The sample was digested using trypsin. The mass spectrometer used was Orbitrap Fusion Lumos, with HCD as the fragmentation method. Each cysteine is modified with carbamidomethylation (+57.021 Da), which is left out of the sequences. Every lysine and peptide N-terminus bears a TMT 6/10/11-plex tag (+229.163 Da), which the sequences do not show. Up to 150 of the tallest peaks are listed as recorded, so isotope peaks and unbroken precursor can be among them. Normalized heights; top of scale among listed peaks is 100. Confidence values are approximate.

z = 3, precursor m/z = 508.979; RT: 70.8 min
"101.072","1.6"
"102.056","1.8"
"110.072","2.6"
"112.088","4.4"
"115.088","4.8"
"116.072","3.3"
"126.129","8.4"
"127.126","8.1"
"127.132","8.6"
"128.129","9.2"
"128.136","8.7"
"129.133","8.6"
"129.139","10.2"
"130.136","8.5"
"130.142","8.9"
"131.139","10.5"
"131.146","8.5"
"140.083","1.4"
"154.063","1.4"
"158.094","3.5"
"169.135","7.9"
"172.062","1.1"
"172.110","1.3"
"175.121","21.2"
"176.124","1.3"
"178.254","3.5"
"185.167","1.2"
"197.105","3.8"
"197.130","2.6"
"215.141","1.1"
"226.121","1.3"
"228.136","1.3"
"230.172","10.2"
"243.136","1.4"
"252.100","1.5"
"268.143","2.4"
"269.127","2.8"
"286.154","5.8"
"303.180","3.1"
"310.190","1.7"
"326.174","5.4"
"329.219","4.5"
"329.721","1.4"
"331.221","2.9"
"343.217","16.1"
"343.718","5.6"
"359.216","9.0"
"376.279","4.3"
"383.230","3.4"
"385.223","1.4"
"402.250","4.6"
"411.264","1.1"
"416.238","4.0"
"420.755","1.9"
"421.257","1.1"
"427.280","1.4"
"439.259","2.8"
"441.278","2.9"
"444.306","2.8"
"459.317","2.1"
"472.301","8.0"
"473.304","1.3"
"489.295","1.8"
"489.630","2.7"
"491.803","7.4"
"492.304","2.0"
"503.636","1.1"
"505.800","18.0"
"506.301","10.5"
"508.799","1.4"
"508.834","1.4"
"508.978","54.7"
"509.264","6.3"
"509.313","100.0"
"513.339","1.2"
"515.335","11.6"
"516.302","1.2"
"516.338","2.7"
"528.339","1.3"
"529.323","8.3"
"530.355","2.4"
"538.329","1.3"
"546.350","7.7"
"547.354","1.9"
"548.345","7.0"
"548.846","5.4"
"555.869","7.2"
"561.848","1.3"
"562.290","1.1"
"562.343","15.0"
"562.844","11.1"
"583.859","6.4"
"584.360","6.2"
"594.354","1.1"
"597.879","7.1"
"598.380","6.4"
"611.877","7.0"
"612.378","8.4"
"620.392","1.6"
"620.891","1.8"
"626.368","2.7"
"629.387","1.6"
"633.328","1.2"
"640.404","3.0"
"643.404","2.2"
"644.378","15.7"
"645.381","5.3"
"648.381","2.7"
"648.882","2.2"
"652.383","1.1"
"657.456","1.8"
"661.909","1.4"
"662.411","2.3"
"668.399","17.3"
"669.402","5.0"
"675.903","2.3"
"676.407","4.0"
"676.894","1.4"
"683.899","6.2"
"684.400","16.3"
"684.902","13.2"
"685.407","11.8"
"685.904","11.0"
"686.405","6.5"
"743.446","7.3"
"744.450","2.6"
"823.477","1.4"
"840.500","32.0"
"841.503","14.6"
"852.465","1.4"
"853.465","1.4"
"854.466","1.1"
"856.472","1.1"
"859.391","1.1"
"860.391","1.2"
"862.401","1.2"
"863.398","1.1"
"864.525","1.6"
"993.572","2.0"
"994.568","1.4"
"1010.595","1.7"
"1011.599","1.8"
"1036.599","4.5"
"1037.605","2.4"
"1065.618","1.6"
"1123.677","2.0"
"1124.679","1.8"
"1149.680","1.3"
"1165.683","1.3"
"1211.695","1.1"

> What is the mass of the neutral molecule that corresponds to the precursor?
1523.915 Da, found by subtracting 1.00728 from the m/z and multiplying the difference by 3.

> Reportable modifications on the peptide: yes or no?
None.

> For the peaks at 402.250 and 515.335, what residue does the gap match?
The gap equals 113.085 and corresponds to leucine or isoleucine (L/I), which has a residue mass of 113.084.

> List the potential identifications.
  EIGRPVELVQR | 0.99

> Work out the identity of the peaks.
imm Q	101.072
imm E	102.056
imm R-NH3	112.088
tag reporter	126.129
tag reporter	127.126
tag reporter	127.132
tag reporter	128.129
tag reporter	128.136
tag reporter	129.133
tag reporter	129.139
tag reporter	130.136
tag reporter	130.142
tag reporter	131.139
tag reporter	131.146
y1-NH3	158.094
internal PV-CO	169.135
y1	175.121
y1 13C	176.124
internal PV	197.130
internal EL-CO	215.141
internal VQ	228.136
intact tag	230.172
internal EL	243.136
y2-NH3	286.154
y2	303.180
internal PVE	326.174
a1	331.221
b4^2+	343.217
b4^2+ 13C	343.718
b1	359.216
b5-NH3^2+	383.230
y3-NH3	385.223
y3	402.250
y7^2+	420.755
y7^2+ 13C	421.257
internal PVEL	439.259
b6^2+	441.278
a2	444.306
b2	472.301
b2 13C	473.304
b7^2+	505.800
b7^2+ 13C	506.301
p^3+	508.978
p^3+ 13C	509.313
y4	515.335
y4 13C	516.338
b3	529.323
internal PVELV	538.329
b8^2+	562.343
b8^2+ 13C	562.844
y10^2+	583.859
y10^2+ 13C	584.360
b9^2+	611.877
b9^2+ 13C	612.378
y5-H2O	626.368
y5	644.378
y5 13C	645.381
b4-NH3	668.399
b4-NH3 13C	669.402
b10^2+	675.903
y6	743.446
y6 13C	744.450
y7-NH3	823.477
y7	840.500
y7 13C	841.503
b6-NH3	864.525
b7-NH3	993.572
b7-NH3 13C	994.568
b7	1010.595
b7 13C	1011.599
y9-NH3	1036.599
y9-NH3 13C	1037.605
b8	1123.677
b8 13C	1124.679
y10-NH3	1149.680

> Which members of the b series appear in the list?
b1, b2, b3, b4, b6, b7, b8, b9 and b10.

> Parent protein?
Phosphonate ABC transporter, periplasmic phosphonate-binding protein (Dhaf_1192, B8G135), residues 81 to 91.

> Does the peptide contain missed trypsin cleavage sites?
It has none.

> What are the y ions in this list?
y1, y2, y3, y4, y5, y6, y7 and y10.